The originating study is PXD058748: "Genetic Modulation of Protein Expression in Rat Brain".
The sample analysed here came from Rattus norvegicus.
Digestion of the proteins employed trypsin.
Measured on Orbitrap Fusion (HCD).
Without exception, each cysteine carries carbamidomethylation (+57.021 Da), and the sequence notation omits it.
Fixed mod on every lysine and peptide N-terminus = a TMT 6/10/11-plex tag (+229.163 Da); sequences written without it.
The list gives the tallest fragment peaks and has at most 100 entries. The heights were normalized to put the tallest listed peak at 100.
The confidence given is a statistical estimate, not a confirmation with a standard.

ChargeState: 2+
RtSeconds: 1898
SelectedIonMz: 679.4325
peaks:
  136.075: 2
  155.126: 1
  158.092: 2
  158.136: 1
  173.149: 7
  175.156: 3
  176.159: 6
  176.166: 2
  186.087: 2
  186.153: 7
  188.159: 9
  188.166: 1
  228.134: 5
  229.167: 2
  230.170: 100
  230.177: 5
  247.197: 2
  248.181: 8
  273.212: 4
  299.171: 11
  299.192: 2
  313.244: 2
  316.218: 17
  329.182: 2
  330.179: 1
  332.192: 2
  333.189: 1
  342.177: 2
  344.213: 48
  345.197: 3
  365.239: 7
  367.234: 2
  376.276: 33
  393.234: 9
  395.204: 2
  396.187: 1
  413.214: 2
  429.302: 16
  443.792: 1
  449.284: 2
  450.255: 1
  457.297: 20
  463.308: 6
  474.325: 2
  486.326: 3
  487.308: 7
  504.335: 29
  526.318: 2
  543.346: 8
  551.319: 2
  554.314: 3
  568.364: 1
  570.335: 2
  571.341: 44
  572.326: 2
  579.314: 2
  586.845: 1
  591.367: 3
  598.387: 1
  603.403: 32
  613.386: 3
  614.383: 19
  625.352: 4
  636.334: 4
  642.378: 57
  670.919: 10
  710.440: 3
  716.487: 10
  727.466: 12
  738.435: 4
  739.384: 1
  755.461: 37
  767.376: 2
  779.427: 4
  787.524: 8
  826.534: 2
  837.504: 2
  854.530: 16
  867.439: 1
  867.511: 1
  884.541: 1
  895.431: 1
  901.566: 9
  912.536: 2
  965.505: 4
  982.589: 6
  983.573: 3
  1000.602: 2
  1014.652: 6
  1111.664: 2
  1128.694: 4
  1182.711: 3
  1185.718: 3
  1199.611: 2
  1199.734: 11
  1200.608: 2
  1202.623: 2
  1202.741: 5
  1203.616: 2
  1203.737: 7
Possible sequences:
1. NLNAIVQK - 0.99
Calculated monoisotopic mass: 1356.8495 Da
Mass error: +0.7 ppm
Explained intensity: 74%
Backbone bonds with an ion: 7 of 7
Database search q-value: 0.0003
Species: Rattus norvegicus
Precursor neutral mass: 1356.850 Da
Peak labels: internal-NA-CO at 158.092; internal-NA at 186.087; internal-LN at 228.134; whole tag at 230.170; internal-LNA at 299.171; a1+ at 316.218; b1+ at 344.213; y1+ at 376.276; a2+ at 429.302; b2+ at 457.297; y2-H2O+ at 486.326; y2-NH3+ at 487.308; y2+ at 504.335; a3+ at 543.346; b3-NH3+ at 554.314; b3+ at 571.341; y3+ at 603.403; a4+ at 614.383; b4-NH3+ at 625.352; b4+ at 642.378; parent-NH3++ at 670.919; y4+ at 716.487; a5+ at 727.466; b5-NH3+ at 738.435; b5+ at 755.461; y5+ at 787.524; a6+ at 826.534; b6-NH3+ at 837.504; b6+ at 854.530; y6-NH3+ at 884.541; y6+ at 901.566; b7+ at 982.589; y7+ at 1014.652
Another precursor seems to contribute: YWGMQSK/2 at m/z 679.37, with y2+ at 463.308; b2+ at 579.314; y3+ at 591.367; b3+ at 636.334; b4+ at 767.376; y5+ at 779.427; b5+ at 895.431; y6+ at 965.505